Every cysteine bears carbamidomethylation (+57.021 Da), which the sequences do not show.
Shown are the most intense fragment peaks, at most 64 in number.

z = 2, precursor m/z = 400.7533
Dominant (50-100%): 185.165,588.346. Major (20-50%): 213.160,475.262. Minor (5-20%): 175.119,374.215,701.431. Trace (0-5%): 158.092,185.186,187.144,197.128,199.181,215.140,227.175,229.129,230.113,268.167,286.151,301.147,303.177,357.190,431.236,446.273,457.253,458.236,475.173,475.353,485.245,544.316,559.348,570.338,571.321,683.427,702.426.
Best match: VIITAGAR - secure
Mods: none
Precursor error: +0.6 ppm
Explained intensity: 94%
Bond coverage: 6 of 7
Measured neutral mass: 799.492 Da
Interpreted peaks: 158.09 (y1-NH3); 175.12 (y1); 185.17 (a2); 187.14 (internal IT-CO); 197.13 (internal IT-H2O); 199.18 (internal II-CO); 213.16 (b2); 215.14 (internal IT); 227.18 (internal II); 229.13 (y2-NH3); 230.11 (internal TAG); 286.15 (y3-NH3); 303.18 (y3); 357.19 (y4-NH3); 374.22 (y4); 457.25 (y5-H2O); 458.24 (y5-NH3); 475.26 (y5); 570.34 (y6-H2O); 571.32 (y6-NH3); 588.35 (y6); 701.43 (y7)

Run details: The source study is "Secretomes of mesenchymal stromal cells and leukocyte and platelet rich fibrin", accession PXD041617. The sample was obtained from Homo sapiens. Sample details: material: L-PRF conditioned medium; extract: conditioned medium, 3 kDa ultrafiltration. Proteins were subjected to digestion with trypsin. Fragment spectra were generated by HCD and measured on LTQ Orbitrap Elite.